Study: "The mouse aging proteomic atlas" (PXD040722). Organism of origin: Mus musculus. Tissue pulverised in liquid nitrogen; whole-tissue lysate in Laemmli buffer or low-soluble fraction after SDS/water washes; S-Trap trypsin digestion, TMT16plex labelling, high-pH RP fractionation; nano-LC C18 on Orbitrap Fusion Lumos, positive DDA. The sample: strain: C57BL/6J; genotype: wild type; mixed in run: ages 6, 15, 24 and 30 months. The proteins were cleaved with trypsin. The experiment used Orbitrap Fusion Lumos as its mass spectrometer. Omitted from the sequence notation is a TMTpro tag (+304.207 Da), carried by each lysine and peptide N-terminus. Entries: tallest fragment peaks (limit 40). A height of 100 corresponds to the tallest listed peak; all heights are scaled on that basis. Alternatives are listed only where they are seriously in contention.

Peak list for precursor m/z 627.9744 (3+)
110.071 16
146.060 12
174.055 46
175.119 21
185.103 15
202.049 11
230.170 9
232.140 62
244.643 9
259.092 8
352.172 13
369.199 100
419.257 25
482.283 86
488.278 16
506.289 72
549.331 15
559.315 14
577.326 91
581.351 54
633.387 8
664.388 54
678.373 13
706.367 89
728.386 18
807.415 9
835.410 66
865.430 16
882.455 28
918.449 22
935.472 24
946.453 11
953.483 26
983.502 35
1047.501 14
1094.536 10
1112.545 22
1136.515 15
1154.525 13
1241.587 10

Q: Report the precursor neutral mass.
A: Multiplying (m/z − 1.00728) by 3 gives a neutral mass of 1880.901 Da.

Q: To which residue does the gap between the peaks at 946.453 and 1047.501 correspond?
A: The separation is 101.048, consistent with threonine (T) at residue mass 101.048.

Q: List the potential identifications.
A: NSAEETW[+31.9898]M[+15.9949]VIHGR (prob. 0.90)

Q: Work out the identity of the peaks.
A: 369.199 = y3 | 577.326 = b3 | 706.367 = b4 | 482.283 = y4 | 506.289 = b2 | 835.410 = b5 | 232.140 = y2 | 581.351 = y5 | 664.388 = y6-64 | 983.502 = y8-64 | 882.455 = y7-64 | 419.257 = b1 | 1112.545 = y9-64 | 918.449 = b6-18 | 175.119 = y1 | 728.386 = y6 | 110.071 = Imm-H | 488.278 = b2-18 | 549.331 = a3 | 185.103 = y3(2+) | 1136.515 = b7-18 | 559.315 = b3-18 | 1047.501 = y8 | 1154.525 = b7 | 678.373 = a4 | 352.172 = y3-17 | 946.453 = y7 | 1241.587 = y10-64 | 807.415 = a5 | 259.092 = internal EE

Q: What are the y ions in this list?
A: y1, y2, y3, y4, y5, y6, y7 and y8.